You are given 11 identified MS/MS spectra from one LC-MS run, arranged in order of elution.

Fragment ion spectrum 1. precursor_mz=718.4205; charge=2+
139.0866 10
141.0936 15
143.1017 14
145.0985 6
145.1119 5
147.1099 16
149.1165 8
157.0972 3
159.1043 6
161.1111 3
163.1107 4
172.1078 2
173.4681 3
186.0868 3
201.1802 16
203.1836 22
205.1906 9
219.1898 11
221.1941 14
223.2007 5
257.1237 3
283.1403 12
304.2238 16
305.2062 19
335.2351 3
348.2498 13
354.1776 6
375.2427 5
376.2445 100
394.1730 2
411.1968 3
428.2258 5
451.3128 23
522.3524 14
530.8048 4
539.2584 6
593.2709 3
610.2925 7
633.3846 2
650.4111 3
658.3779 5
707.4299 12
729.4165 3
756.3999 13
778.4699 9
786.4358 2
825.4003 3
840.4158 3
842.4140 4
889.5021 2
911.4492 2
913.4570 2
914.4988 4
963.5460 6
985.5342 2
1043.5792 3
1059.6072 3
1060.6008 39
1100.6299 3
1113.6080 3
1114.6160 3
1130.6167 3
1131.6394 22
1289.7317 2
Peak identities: {"451.3128": "y1", "522.3524": "y2", "650.4111": "y3", "707.4299": "y4", "778.4699": "y5", "963.5460": "y7", "1060.6008": "y8", "530.8048": "y8^2+", "376.2445": "b1", "658.3779": "b4", "729.4165": "b5", "786.4358": "b6", "914.4988": "b7", "985.5342": "b8", "633.3846": "y3-NH3", "889.5021": "y6-NH3", "1043.5792": "y8-NH3", "348.2498": "a1", "186.0868": "internal-GQ", "257.1237": "internal-GQA", "283.1403": "internal-PGQ", "354.1776": "internal-PGQA", "411.1968": "internal-PGQAG", "539.2584": "internal-PGQAGQ"}
Putative peptide: [+304.2054]-APGQAGQAK[+304.2054]
Assignment confidence: high, 99%

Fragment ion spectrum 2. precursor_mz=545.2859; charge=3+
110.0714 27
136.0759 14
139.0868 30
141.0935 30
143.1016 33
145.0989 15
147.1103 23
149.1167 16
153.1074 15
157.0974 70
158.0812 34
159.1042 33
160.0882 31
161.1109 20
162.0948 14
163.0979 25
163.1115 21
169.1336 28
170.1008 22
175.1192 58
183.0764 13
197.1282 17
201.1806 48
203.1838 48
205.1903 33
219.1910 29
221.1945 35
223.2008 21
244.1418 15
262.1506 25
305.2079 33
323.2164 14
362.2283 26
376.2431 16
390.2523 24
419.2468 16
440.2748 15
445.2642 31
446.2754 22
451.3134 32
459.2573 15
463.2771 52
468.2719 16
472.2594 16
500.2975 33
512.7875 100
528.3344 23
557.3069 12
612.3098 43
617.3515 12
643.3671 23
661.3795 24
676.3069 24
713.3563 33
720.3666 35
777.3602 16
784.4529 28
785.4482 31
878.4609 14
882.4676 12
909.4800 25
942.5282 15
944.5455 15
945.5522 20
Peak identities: {"175.1192": "y1", "676.3069": "y5", "777.3602": "y6", "362.2283": "b1", "463.2771": "b2", "661.3795": "b4", "612.3098": "y5-CH4SO", "713.3563": "y6-CH4SO", "909.4800": "y8-CH4SO", "445.2642": "b2-H2O", "643.3671": "b4-H2O"}
Putative peptide: [+304.2054]-GTPTPVTPEM[+15.9949]QR
Assignment confidence: fairly high, 90%

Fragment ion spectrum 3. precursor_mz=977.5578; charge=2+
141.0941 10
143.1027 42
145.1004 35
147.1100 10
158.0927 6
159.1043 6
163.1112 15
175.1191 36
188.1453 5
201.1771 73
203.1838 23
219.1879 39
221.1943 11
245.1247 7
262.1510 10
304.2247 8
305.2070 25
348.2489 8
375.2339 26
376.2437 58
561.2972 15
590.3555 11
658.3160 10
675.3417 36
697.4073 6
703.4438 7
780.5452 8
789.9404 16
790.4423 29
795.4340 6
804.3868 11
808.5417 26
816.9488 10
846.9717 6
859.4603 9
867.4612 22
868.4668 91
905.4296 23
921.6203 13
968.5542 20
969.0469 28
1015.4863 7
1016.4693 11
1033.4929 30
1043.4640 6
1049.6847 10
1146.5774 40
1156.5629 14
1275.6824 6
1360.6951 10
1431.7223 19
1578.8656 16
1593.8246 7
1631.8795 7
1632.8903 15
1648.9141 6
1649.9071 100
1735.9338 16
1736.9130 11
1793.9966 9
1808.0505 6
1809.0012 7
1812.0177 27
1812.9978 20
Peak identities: {"175.1191": "y1", "262.1510": "y2", "375.2339": "y3", "561.2972": "y5", "675.3417": "y6", "804.3868": "y7", "905.4296": "y8", "1033.4929": "y9", "1146.5774": "y10", "1578.8656": "y11", "789.9404": "y11^2+", "376.2437": "b1", "808.5417": "b2", "921.6203": "b3", "1049.6847": "b4", "697.4073": "b7^2+", "790.4423": "b9^2+", "158.0927": "y1-NH3", "245.1247": "y2-NH3", "658.3160": "y6-NH3", "1015.4863": "y9-H2O", "1016.4693": "y9-NH3", "348.2489": "a1", "780.5452": "a2", "968.5542": "p-H2O^2+", "969.0469": "p-NH3^2+"}
Putative peptide: [+304.2054]-AK[+304.2054]LQTENGELSR
Assignment confidence: high, 99%

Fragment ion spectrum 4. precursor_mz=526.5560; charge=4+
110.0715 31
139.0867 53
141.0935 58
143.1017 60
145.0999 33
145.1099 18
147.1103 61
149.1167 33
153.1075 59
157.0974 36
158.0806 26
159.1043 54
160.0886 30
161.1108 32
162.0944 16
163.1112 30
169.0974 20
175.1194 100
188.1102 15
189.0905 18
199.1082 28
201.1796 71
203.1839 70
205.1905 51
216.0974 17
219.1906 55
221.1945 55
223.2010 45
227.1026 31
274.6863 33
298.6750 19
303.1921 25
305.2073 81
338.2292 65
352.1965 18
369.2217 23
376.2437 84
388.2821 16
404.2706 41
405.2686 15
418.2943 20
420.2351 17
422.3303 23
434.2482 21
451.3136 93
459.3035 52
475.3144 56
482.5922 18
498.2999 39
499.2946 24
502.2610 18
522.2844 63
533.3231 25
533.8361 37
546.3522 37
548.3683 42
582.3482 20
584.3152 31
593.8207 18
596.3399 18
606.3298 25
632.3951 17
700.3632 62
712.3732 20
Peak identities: {"175.1194": "y1", "369.2217": "y3", "584.3152": "y5", "712.3732": "y6", "533.3231": "b2", "533.8361": "b4^2+", "352.1965": "y3-NH3"}
Putative peptide: [+304.2054]-VETK[+304.2054]PEVQSQPPR
Assignment confidence: fairly high, 90%

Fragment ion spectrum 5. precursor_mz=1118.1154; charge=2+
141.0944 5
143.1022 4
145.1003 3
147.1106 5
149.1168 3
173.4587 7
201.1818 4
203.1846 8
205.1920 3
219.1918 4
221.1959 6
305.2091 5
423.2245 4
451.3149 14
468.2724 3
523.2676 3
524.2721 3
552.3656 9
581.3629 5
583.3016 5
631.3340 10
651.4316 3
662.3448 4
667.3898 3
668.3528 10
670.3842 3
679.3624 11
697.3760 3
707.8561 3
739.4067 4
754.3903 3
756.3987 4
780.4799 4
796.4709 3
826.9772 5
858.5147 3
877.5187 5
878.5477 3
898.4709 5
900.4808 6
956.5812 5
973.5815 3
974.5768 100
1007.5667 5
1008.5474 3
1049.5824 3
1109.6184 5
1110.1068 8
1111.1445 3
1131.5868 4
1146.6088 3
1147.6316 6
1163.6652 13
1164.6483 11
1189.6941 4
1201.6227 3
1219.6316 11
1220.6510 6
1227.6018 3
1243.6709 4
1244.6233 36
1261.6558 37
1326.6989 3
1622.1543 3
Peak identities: {"451.3149": "y1", "552.3656": "y2", "651.4316": "y3", "780.4799": "y4", "877.5187": "y5", "974.5768": "y6", "826.9772": "y12^2+", "468.2724": "b1", "583.3016": "b2", "739.4067": "b3", "1049.5824": "b6", "1261.6558": "b8", "631.3340": "b8^2+", "956.5812": "y6-H2O", "1243.6709": "b8-H2O", "1244.6233": "b8-NH3", "1109.6184": "p-NH3^2+", "423.2245": "internal-PPEV", "524.2721": "internal-PPEVT", "305.2091": "cleaved tag"}
Putative peptide: [+304.2054]-YDRPGRPDPPEVTK[+304.2054]
Assignment confidence: high, 99%

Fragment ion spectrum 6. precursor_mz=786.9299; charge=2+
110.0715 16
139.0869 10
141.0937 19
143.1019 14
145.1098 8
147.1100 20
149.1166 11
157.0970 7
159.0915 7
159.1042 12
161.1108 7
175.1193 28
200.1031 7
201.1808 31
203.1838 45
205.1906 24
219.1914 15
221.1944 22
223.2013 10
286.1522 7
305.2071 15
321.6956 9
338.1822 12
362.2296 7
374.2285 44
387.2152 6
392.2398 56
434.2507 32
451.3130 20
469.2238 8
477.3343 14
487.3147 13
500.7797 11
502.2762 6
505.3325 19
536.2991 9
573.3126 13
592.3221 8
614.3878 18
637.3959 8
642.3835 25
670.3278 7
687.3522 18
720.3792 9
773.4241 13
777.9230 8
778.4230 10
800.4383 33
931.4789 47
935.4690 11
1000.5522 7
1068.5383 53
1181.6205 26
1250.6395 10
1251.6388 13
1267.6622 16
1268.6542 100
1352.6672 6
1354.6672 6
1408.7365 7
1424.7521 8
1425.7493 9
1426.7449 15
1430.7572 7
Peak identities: {"175.1193": "y1", "502.2762": "y4", "573.3126": "y5", "687.3522": "y6", "800.4383": "y7", "931.4789": "y8", "1068.5383": "y9", "1181.6205": "y10", "392.2398": "b1", "505.3325": "b2", "642.3835": "b3", "773.4241": "b4", "1000.5522": "b6", "500.7797": "b6^2+", "536.2991": "b7^2+", "286.1522": "y2-NH3", "670.3278": "y6-NH3", "487.3147": "b2-H2O", "477.3343": "a2", "614.3878": "a3", "777.9230": "p-H2O^2+", "778.4230": "p-NH3^2+", "200.1031": "internal-AQ", "110.0715": "imm H"}
Putative peptide: [+304.2054]-SLHMLNAQAQR
Assignment confidence: high, 99%

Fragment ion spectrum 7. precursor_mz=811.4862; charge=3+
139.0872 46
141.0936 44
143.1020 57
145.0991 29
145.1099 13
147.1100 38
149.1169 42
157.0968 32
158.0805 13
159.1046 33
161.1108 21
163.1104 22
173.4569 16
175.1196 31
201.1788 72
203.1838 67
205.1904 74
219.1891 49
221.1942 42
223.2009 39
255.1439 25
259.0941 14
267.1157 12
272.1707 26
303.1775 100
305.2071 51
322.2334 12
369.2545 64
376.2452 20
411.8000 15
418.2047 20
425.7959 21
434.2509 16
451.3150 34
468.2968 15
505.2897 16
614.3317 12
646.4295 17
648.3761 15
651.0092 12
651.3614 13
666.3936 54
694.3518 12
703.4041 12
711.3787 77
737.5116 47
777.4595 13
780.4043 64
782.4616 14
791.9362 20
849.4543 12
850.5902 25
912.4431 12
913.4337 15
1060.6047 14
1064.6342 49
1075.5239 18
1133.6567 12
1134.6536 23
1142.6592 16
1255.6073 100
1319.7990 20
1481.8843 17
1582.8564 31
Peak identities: {"175.1196": "y1", "272.1707": "y2", "468.2968": "y4", "666.3936": "y6", "1582.8564": "y11", "791.9362": "y11^2+", "737.5116": "b1", "369.2545": "b1^2+", "850.5902": "b2", "425.7959": "b2^2+", "255.1439": "y2-NH3", "648.3761": "y6-H2O"}
Putative peptide: [+304.2054]-K[+304.2054]IPEEK[+304.2054]EPTPVPR
Assignment confidence: high, 99%

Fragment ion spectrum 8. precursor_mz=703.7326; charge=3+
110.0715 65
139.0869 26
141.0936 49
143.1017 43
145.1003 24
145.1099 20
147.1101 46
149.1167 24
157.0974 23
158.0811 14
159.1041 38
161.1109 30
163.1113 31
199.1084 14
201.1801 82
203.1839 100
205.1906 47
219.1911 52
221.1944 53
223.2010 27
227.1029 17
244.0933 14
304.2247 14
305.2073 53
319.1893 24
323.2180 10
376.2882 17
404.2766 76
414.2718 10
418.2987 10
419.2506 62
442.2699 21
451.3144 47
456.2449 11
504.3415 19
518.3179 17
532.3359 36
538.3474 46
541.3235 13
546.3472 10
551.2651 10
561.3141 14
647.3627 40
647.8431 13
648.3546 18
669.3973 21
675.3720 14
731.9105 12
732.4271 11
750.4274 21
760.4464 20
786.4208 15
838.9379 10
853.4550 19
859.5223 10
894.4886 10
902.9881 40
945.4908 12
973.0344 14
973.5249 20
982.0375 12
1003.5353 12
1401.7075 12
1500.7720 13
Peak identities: {"451.3144": "y1", "538.3474": "y2", "750.4274": "y4", "561.3141": "y7^2+", "675.3720": "y9^2+", "731.9105": "y10^2+", "853.4550": "y12^2+", "404.2766": "b1", "518.3179": "b2", "647.3627": "b3", "760.4464": "b4", "859.5223": "b5", "786.4208": "b11^2+", "732.4271": "y4-H2O", "1003.5353": "y6-NH3", "376.2882": "a1", "456.2449": "internal-NEIV"}
Putative peptide: [+304.2054]-VNEIVETNRPDSK[+304.2054]
Assignment confidence: high, 99%

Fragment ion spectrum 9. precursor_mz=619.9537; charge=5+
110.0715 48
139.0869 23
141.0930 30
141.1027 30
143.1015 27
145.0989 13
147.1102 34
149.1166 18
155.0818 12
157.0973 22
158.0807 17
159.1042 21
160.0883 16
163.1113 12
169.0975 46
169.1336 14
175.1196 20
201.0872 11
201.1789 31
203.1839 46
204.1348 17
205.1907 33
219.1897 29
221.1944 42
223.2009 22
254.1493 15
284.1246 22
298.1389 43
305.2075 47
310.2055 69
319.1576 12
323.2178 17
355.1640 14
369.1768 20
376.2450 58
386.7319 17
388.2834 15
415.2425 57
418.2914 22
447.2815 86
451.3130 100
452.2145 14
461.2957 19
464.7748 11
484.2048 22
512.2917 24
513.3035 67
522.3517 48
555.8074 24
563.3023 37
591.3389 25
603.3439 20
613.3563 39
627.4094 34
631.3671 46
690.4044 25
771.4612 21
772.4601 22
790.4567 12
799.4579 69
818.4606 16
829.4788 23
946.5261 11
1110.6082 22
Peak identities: {"451.3130": "y1", "522.3517": "y2", "310.2055": "y3^2+", "376.2450": "b1", "447.2815": "b2", "631.3671": "b4", "799.4579": "b6", "613.3563": "b4-H2O", "771.4612": "a6", "284.1246": "internal-PGE", "298.1389": "internal-PAE", "369.1768": "internal-APAE", "627.4094": "internal-PPK[+304.2054]"}
Putative peptide: [+304.2054]-AAPSPAPAEATPPK[+304.2054]PGEAEVPAK[+304.2054]
Assignment confidence: fairly high, 90%

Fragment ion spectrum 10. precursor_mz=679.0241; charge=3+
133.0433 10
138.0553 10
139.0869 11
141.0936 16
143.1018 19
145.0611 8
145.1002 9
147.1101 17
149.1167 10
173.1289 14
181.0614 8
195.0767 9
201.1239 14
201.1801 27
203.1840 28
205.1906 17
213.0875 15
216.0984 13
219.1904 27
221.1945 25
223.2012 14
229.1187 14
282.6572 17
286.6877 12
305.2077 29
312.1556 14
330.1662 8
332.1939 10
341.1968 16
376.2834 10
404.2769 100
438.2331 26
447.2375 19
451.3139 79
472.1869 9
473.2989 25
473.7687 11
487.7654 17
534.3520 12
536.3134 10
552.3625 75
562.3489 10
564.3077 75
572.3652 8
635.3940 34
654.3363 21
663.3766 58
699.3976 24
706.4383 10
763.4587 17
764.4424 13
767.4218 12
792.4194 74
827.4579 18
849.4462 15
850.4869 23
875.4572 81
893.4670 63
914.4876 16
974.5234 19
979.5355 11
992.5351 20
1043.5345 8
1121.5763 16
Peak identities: {"451.3139": "y1", "552.3625": "y2", "699.3976": "y3", "827.4579": "y5", "914.4876": "y6", "1043.5345": "y7", "404.2769": "b1", "564.3077": "b2", "663.3766": "b3", "792.4194": "b4", "893.4670": "b5", "992.5351": "b6", "1121.5763": "b7", "534.3520": "y2-H2O", "341.1968": "y3-H2O^2+", "706.4383": "y4-CH4SO", "763.4587": "y5-CH4SO", "850.4869": "y6-CH4SO", "979.5355": "y7-CH4SO", "875.4572": "b5-H2O", "974.5234": "b6-H2O", "376.2834": "a1", "536.3134": "a2", "145.0611": "internal-SG", "173.1289": "internal-TV-CO", "201.1239": "internal-TV", "216.0984": "internal-SGA", "229.1187": "internal-VE", "312.1556": "internal-VET-H2O", "330.1662": "internal-VET", "133.0433": "imm C(cam)"}
Putative peptide: [+304.2054]-VC[+57.0215]VETVESGAM[+15.9949]TK[+304.2054]
Assignment confidence: high, 99%

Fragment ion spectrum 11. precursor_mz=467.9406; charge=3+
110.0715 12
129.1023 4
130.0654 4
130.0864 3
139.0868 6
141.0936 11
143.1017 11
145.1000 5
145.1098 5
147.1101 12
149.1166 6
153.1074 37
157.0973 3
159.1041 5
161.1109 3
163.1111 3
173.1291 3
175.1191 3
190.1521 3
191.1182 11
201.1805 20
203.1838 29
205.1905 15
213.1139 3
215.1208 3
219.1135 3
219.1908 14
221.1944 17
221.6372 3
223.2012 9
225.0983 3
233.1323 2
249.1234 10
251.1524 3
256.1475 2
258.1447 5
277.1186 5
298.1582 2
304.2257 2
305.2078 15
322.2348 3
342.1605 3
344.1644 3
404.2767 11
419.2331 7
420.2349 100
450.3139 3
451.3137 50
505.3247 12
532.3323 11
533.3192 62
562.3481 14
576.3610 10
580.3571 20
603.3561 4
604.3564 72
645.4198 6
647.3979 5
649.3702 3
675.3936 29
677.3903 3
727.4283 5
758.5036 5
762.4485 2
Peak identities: {"451.3137": "y1", "580.3571": "y2", "727.4283": "y3", "420.2349": "b1", "533.3192": "b2", "604.3564": "b3", "675.3936": "b4", "562.3481": "y2-H2O", "505.3247": "a2", "576.3610": "a3", "647.3979": "a4", "191.1182": "internal-AF-CO", "219.1135": "internal-AF", "249.1234": "internal-FE-CO", "277.1186": "internal-FE", "305.2078": "cleaved tag"}
Putative peptide: [+304.2054]-DLAAFEK[+304.2054]
Assignment confidence: high, 99%

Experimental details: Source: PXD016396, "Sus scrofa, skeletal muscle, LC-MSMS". Sample source (organism): Sus scrofa domesticus. Muscle lysed in SDS/urea buffer with PMSF, reduced with TCEP, alkylated with iodoacetamide, trypsin digested, iTRAQ 8-plex labelled, pooled and fractionated; nano-LC-MS/MS on an Orbitrap instrument. Sample details: run type: fraction series; strain: Duroc x Landrace x Large White crossbred; material: longissimus dorsi skeletal muscle; multiplexed diets: control (1.31% lysine), lysine deficiency (0.83% lysine), lysine rescue, pooled reference; fraction: 10. Digestion of the proteins employed trypsin. Note that the data were acquired on Orbitrap Fusion with HCD fragmentation.